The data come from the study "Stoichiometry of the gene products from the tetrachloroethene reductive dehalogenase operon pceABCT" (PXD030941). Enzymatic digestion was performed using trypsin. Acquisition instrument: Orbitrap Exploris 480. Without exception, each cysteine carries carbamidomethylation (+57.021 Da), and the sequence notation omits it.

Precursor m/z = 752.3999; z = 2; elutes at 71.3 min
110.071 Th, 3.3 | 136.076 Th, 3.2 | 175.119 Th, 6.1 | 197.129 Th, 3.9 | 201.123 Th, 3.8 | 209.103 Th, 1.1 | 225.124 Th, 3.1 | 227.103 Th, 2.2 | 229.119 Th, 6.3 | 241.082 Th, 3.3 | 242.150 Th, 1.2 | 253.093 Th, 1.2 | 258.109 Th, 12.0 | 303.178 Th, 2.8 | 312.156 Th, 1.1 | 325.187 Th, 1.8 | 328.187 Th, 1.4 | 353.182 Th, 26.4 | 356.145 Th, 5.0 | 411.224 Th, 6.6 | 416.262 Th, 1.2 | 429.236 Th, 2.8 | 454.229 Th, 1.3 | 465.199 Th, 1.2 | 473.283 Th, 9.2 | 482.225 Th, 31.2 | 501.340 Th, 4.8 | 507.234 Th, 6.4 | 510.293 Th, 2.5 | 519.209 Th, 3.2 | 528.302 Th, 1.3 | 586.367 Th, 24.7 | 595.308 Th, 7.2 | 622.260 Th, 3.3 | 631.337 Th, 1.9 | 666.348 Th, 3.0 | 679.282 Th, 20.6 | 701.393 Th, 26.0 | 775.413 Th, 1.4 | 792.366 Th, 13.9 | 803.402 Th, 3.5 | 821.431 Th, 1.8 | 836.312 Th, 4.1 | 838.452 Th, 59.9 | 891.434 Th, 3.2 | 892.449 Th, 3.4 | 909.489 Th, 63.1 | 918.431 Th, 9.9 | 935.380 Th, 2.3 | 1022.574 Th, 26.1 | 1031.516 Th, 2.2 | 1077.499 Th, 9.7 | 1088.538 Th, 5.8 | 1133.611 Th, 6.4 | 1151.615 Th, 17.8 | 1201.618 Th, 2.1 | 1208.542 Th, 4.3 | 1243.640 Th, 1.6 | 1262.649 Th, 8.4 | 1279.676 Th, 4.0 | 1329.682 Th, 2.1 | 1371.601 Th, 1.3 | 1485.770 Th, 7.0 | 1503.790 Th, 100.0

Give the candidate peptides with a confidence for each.
[Gln->pyro-Glu]-QIQELAHDLGIQR (prob. 99%)

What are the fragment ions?
1503.790 parent; 909.489 y8; 838.452 y7; 482.225 b4; 353.182 b3; 1022.574 y9; 701.393 y6; 586.367 y5; 1151.615 y10; 258.109 int QE; 918.431 b8; 473.283 y4; 1262.649 y11-NH3; 595.308 b5; 1133.611 y10-H2O; 175.119 y1; 1088.538 b10; 1279.676 y11; 197.129 a2; 803.402 b7; 110.071 imm(H); 225.124 b2; 666.348 b6; 303.178 y2; 1031.516 b9; 1201.618 b11; 1329.682 b12; 631.337 y11-H2O++; 821.431 y7-NH3; 325.187 a3; 775.413 a7; 454.229 a4; 242.150 int IQ; 465.199 b4-NH3; 416.262 y3; 253.093 int HD; 209.103 int AH
Likely interfering peptide: VEVTVPEEYMGEVIGDMNSR, charge 3, m/z 752.02; its peaks: 229.119 b2; 328.187 b3; 429.236 b4; 507.234 y4; 528.302 b5; 622.260 y5; 679.282 y6; 792.366 y7; 891.434 y8; 1077.499 y10; 1208.542 y11; 1371.601 y12